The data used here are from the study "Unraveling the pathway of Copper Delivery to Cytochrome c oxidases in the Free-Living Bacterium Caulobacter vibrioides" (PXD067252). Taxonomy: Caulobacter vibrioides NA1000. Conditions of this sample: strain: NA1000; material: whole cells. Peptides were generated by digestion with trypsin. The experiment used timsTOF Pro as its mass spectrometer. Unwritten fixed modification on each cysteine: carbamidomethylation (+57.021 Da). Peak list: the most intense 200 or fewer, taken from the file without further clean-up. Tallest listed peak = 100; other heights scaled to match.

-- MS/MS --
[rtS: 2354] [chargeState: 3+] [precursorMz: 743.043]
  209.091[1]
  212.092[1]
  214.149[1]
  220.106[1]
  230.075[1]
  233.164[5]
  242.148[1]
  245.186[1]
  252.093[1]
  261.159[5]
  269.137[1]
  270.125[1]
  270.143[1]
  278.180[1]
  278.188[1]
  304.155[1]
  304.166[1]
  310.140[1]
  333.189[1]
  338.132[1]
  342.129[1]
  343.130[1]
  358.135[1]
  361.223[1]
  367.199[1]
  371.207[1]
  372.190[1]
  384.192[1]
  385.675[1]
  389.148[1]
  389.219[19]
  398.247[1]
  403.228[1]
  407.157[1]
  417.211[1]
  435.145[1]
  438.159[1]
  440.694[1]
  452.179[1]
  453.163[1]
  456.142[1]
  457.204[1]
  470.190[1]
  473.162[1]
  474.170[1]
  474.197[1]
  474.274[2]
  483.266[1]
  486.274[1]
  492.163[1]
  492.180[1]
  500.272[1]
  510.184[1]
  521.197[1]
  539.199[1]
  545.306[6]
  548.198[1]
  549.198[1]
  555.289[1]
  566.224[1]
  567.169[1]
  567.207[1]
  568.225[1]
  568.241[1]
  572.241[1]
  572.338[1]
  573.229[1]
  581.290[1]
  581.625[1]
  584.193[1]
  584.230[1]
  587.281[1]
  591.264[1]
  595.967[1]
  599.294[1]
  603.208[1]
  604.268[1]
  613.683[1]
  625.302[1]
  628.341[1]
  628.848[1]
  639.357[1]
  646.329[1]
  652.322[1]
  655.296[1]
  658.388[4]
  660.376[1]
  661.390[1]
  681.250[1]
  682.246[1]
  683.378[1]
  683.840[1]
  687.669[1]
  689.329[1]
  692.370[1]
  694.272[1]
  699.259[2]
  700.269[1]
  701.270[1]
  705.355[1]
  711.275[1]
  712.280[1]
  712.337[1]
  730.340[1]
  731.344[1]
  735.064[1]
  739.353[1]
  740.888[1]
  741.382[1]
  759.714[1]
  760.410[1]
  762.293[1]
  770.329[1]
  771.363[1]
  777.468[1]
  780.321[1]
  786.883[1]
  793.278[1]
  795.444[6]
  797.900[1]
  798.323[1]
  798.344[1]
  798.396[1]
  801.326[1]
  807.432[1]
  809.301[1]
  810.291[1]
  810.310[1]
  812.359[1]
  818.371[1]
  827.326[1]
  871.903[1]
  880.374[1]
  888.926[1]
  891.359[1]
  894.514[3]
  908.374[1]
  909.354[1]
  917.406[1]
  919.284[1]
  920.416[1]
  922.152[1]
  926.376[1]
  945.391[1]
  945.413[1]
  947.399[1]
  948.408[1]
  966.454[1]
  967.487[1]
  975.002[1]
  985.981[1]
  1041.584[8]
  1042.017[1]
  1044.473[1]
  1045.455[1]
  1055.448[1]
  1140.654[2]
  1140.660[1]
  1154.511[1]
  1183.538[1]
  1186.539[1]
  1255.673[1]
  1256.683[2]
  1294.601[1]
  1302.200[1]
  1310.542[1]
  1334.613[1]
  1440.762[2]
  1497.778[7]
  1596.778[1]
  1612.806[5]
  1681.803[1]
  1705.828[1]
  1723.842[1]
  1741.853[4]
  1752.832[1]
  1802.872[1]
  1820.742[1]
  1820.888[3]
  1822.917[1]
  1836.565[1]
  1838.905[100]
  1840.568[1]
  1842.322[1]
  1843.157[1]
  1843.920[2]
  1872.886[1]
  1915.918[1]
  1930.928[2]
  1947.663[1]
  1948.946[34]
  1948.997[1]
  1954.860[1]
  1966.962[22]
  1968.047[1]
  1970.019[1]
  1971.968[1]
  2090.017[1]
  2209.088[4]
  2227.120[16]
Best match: FIQPEDGGQDVFVHIAAVER - firm
Elemental formula: C100H151N27O31 | Theoretical neutral mass: 2226.1069 Da | Explained intensity: 81% | Source protein: Cold shock protein (cspC, D9HP82) | Organism: Caulobacter vibrioides | Order taken from the database: F1-I2, E19-R20
Peak labels: 304.166 y2, 403.228 y3, 545.306 y5, 658.388 y6, 795.444 y7, 894.514 y8, 1041.584 y9, 1140.654 y10, 1255.673 y11, 628.341 y11^2, 692.370 y12^2, 1440.762 y13, 1497.778 y14, 1612.806 y15, 1741.853 y16, 1838.905 y17, 1966.962 y18, 261.159 b2, 389.219 b3, 486.274 b4, 730.340 b6, 1186.539 b11, 740.888 y14-NH3^2, 797.900 y15-H2O^2, 798.396 y15-NH3^2, 1723.842 y16-H2O, 1820.888 y17-H2O, 1948.946 y18-H2O, 371.207 b3-H2O, 372.190 b3-NH3, 712.337 b6-H2O, 770.329 b7-NH3, 233.164 a2, 361.223 a3, 2227.120 precursor, 230.075 internal DGG, 242.148 internal IQ, 342.129 internal PED, 358.135 internal DGGQ, 470.190 internal QPED, 584.230 internal PEDGGQ, 343.130 internal PED 13C, 628.848 y11^2 13C, 731.344 b6 13C